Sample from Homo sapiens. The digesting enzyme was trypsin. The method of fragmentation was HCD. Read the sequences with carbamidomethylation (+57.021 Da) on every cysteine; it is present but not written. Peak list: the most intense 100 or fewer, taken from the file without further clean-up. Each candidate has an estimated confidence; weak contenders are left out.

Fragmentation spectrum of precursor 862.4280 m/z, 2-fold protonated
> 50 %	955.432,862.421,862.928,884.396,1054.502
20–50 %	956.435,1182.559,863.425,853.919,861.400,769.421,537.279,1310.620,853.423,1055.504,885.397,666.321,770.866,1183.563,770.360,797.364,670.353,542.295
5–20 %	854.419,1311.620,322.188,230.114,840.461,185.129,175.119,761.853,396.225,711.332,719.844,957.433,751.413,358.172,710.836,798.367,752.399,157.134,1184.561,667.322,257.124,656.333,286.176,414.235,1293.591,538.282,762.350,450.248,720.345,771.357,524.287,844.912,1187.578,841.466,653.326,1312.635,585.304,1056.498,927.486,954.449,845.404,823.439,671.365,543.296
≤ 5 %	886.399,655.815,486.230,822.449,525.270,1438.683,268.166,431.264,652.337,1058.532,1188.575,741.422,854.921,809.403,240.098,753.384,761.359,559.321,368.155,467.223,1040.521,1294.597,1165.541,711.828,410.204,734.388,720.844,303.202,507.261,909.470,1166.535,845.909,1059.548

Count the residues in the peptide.
The peptide is 15 residues long.

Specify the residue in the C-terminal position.
Arginine, symbol R.

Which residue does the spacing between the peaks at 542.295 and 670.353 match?
The distance between the peaks is 128.058, which fits the residue mass of glutamine (Q), 128.059.

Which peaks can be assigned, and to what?
ion	m/z
y8	955.432
precursor²⁺	862.421
precursor²⁺+i	862.928
y7	884.396
y9	1054.502
y8+i	956.435
y10	1182.559
precursor²⁺+2i	863.425
precursor-NH3²⁺	853.919
b7	769.421
y4	537.279
y11	1310.620
precursor-H2O²⁺	853.423
y9+i	1055.504
y7+i	885.397
y5	666.321
y13²⁺+i	770.866
y10+i	1183.563
y13²⁺	770.360
y6	797.364
b6	670.353
b5	542.295
precursor-NH3²⁺+i	854.419
y11+i	1311.620
y2	322.188
internal TQ	230.114
b8	840.461
b2	185.129
y1	175.119
y13-NH3²⁺	761.853
b4-H2O	396.225
y12-NH3²⁺	711.332
y12²⁺	719.844
y8+2i	957.433
b7-H2O	751.413
internal TQQ	358.172
y12-H2O²⁺	710.836
y6+i	798.367
b7-NH3	752.399
a2	157.134
y10+2i	1184.561
y5+i	667.322
internal QQ	257.124
b3	286.176
b4	414.235
y11-NH3	1293.591
y4+i	538.282
y13-NH3²⁺+i	762.350
y3	450.248
y12²⁺+i	720.345
b5-H2O	524.287
b11	1187.578
b8+i	841.466
b6-NH3	653.326
y11+2i	1312.635
y9+2i	1056.498
b9	927.486
b8-NH3	823.439
b5+i	543.296
y7+2i	886.399
y11²⁺	655.815
internal TQQQ	486.230
b8-H2O	822.449
b5-NH3	525.270
y12	1438.683
b3-H2O	268.166
b6-H2O	652.337
b10	1058.532
b11+i	1188.575
a7	741.422
precursor-NH3²⁺+2i	854.921
y13-H2O²⁺	761.359
b10-H2O	1040.521
y11-NH3+i	1294.597
y10-NH3	1165.541
y12-NH3²⁺+i	711.828
y12²⁺+2i	720.844
y10-NH3+i	1166.535

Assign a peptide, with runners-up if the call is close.
ALTQQQVASMQ[Deamidated]SQFR
Probability correct: 0.99
Close rivals: none found

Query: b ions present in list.
b2, b3, b4, b5, b6, b7, b8, b9, b10 and b11.

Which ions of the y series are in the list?
y1, y2, y3, y4, y5, y6, y7, y8, y9, y10, y11, y12 and y13.